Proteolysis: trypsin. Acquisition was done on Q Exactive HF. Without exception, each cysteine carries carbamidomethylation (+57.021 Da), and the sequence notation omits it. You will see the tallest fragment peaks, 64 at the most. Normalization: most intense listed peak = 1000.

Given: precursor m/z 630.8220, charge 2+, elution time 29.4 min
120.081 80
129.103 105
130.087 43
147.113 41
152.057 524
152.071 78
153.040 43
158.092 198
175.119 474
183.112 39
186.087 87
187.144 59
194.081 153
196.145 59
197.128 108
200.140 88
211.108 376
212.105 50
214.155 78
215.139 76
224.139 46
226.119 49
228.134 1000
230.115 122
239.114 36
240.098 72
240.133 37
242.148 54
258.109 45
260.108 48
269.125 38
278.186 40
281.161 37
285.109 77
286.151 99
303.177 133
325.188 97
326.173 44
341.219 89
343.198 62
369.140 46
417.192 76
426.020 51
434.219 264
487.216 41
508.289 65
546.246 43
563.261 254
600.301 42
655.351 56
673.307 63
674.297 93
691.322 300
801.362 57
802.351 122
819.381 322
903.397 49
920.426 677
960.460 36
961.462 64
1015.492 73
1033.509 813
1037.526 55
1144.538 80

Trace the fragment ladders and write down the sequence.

The precursor's neutral mass is 1259.629 Da, given m/z 630.8220 and charge 2+.

y series, read from the C-terminus, starting from water plus a proton (19.018):
y1 175.119: +156.101 = R
y2 303.177: +128.058 = Q
y3 434.219: +131.042 = M
y4 563.261: +129.042 = E
y5 691.322: +128.061 = Q
y6 819.381: +128.059 = Q
y7 920.426: +101.045 = T
y8 1033.509: +113.083 = L/I
MH+ - last y ion: 227.13 = possibly A + R, or L/I + N, or Q + V

Reading from the N-terminal end, the b series starts at a proton (1.007):
b2 228.134: +227.127 = possibly A + R, or L/I + N, or Q + V
b3 341.219: +113.085 = L/I

So far the sequence reads <227.127>LTQQEMQR, with masses in place of the unread parts. Each L may be isoleucine.

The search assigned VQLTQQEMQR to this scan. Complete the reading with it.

VQ weighs 227.127, for the gap of 227.127.
The peptide's calculated mass is 1259.629 Da.

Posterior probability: 0.99
Peak annotations: 175.119 [y1] | 303.177 [y2] | 434.219 [y3] | 563.261 [y4] | 691.322 [y5] | 819.381 [y6] | 920.426 [y7] | 1033.509 [y8] | 228.134 [b2] | 341.219 [b3] | 158.092 [y1-NH3] | 286.151 [y2-NH3] | 417.192 [y3-NH3] | 673.307 [y5-H2O] | 674.297 [y5-NH3] | 801.362 [y6-H2O] | 802.351 [y6-NH3] | 903.397 [y7-NH3] | 1015.492 [y8-H2O] | 1144.538 [y9-NH3] | 211.108 [b2-NH3] | 200.140 [a2] | 187.144 [LT-CO internal] | 197.128 [LT-H2O internal] | 212.105 [TQ-H2O internal] | 214.155 [QL-CO internal] | 215.139 [LT internal] | 230.115 [TQ internal] | 240.098 [QE-H2O internal] | 242.148 [QL internal] | 258.109 [QE internal] | 260.108 [MQ internal] | 325.188 [QLT-H2O internal] | 343.198 [QLT internal] | 487.216 [TQQE internal]